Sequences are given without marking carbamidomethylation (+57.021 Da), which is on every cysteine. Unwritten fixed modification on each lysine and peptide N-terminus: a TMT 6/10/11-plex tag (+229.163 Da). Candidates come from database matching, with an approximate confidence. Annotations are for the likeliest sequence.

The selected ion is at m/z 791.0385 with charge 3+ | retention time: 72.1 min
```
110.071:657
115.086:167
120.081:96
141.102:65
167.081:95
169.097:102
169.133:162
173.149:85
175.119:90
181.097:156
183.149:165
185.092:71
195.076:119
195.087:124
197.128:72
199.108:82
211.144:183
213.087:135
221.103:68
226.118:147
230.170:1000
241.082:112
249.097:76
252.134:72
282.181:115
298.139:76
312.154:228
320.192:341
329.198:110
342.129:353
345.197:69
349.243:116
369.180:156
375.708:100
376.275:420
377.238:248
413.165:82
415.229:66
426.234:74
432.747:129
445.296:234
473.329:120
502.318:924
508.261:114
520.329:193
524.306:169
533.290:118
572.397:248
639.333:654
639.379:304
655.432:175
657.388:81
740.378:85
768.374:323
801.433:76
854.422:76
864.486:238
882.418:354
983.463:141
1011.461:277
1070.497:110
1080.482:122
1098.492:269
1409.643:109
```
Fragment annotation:
376.275 → y1 +K
369.180 → y4++ +HGS[Phospho]
377.238 → b1 +F
524.306 → b2 +F
639.333 → b3 +D
768.374 → b4 +E
882.418 → b5 +N
1011.461 → b6 +E
1098.492 → b7 +S
1409.643 → b10 +PVD
445.296 → y2-H3PO4
502.318 → y3-H3PO4
639.379 → y4-H3PO4
320.192 → y4-H3PO4++
864.486 → y6-H3PO4
432.747 → y6-H3PO4++
1080.482 → b7-H2O
349.243 → a1
740.378 → a4
854.422 → a5
983.463 → a6
1070.497 → a7
167.081 → int SP-H2O
169.133 → int PV-CO
185.092 → int SP
195.087 → int HG
197.128 → int PV
213.087 → int DP
226.118 → int PQ
312.154 → int PVD
110.071 → immonium H
120.081 → immonium F
230.170 → tag ion
Candidate peptides:
1. FFDENESPVDPQHGS[Phospho]K (0.99)
Calculated monoisotopic mass: 2370.0935 Da; Error: +0.1 ppm; Explained intensity: 70%; Observed mass: 2370.094 Da; Order taken from the database: P8-D10, P11-Q12, H13-S15

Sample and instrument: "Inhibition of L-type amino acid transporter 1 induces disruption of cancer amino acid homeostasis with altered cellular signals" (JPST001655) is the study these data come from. Species sampled: Homo sapiens. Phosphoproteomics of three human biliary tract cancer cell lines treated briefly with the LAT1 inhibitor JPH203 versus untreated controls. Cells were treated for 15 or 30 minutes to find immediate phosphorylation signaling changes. Conditions of this sample: material: biliary tract cancer cells; strain: KKU-100; time: 15 min; extract: Fe(III)-IMAC phosphopeptide enrichment. Cleavage enzyme: trypsin. The peptides were measured on Q Exactive.